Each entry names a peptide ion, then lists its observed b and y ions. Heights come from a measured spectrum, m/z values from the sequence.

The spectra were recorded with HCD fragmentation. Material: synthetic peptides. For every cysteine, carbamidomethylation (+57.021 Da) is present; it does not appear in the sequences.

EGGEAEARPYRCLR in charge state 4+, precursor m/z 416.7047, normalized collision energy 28
512.256=51 "y13+++"
493.249=63 "y12+++"
474.242=28 "y11+++"
432.729=8 "y6++"
431.228=100 "y10+++"
407.549=20 "y9+++"
364.535=27 "y8+++"
340.855=2 "y7+++"
244.093=2 "b3+"
187.071=10 "b2+"
175.119=5 "y1+"

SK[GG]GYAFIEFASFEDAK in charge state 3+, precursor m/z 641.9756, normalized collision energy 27
1157.563=4 "b9+"
1156.552=2 "y10+"
1043.468=32 "y9+"
1010.494=39 "b8+"
914.425=49 "y8+"
881.452=28 "b7+"
769.364=32 "y13++"
768.367=100 "b6+"
767.357=57 "y7+"
696.320=66 "y6+"
652.314=1 "y11++"
621.299=17 "b5+"
614.803=1 "b10++"
609.288=20 "y5+"
579.285=3 "b9++"
578.780=1 "y10++"
550.262=2 "b4+"
522.238=1 "y9++"
505.751=10 "b8++"
462.219=9 "y4+"
457.716=5 "y8++"
441.229=7 "b7++"
387.199=1 "b3+"
384.687=4 "b6++"
384.182=2 "y7++"
333.177=7 "y3+"
330.177=2 "b2+"
218.150=7 "y2+"
147.113=4 "y1+"

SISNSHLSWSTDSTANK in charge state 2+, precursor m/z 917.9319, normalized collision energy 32
1688.751=8 "b16+"
1634.740=7 "y15+"
1574.708=10 "b15+"
1433.666=19 "y13+"
1402.623=12 "b13+"
1346.634=30 "y12+"
1315.591=31 "b12+"
1209.575=49 "y11+"
1200.564=8 "b11+"
1099.517=13 "b10+"
1096.491=100 "y10+"
1012.485=25 "b9+"
1009.458=32 "y9+"
826.405=39 "b8+"
823.379=42 "y8+"
817.874=37 "y15++"
774.358=9 "y14++"
739.373=83 "b7+"
736.347=15 "y7+"
717.336=10 "y13++"
673.820=24 "y12++"
658.299=8 "b12++"
635.299=13 "y6+"
626.289=86 "b6+"
520.273=49 "y5+"
489.230=12 "b5+"
433.241=26 "y4+"
332.193=29 "y3+"
288.155=16 "b3+"
261.156=66 "y2+"
201.123=35 "b2+"
147.113=43 "y1+"

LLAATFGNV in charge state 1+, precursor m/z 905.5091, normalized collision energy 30
608.304=26 "y6+"
537.267=30 "y5+"
470.297=32 "b5+"
436.219=31 "y4+"
369.250=44 "b4+"
298.213=94 "b3+"
289.151=44 "y3+"
232.129=39 "y2+"
227.175=100 "b2+"
118.086=11 "y1+"